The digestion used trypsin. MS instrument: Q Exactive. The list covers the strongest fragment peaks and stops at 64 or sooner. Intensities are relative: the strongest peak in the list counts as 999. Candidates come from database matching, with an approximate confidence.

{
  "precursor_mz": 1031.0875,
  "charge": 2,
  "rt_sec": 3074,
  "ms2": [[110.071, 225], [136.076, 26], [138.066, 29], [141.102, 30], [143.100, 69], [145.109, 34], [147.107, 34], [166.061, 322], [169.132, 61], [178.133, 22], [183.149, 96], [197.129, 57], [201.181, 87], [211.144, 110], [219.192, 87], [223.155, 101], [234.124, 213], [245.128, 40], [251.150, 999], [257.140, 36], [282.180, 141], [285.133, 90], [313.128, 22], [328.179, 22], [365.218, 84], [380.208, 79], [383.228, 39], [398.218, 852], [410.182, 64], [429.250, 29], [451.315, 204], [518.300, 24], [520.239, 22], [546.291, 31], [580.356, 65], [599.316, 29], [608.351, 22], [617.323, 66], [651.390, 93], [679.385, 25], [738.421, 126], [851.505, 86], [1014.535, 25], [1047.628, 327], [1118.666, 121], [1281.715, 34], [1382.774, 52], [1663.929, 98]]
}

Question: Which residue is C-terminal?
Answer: K, lysine.

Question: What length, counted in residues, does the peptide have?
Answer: The peptide has 16 residues.

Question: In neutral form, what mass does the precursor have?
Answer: Take the m/z, subtract 1.00728, multiply what remains by 2, and you get 2060.160 Da.

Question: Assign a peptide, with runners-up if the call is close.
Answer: IHFPLATYAPVISAEK(+304.21) [very strong]

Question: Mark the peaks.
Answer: H immonium = 110.071, Y immonium = 136.076, PV-CO internal = 169.132, PL-CO internal = 183.149, PV internal = 197.129, PL internal = 211.144, a2 = 223.155, FP internal = 245.128, b2 = 251.150, PLA internal = 282.180, HF internal = 285.133, b3-H2O = 380.208, PLAT internal = 383.228, b3 = 398.218, y1 = 451.315, PLATY internal = 546.291, y2 = 580.356, b5 = 608.351, PLATYA internal = 617.323, y3 = 651.390, b6 = 679.385, y4 = 738.421, y5 = 851.505, b9 = 1014.535, y7 = 1047.628, y8 = 1118.666, y9 = 1281.715, y10 = 1382.774, y13 = 1663.929

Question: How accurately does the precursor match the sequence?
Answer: The calculated m/z equals 1031.0879; accordingly, the error equals -0.4 ppm.

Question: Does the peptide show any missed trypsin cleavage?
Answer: There are none.

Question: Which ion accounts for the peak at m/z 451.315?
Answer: m/z 451.315 is labelled y1, which refers to the last residue (K), charge 1+.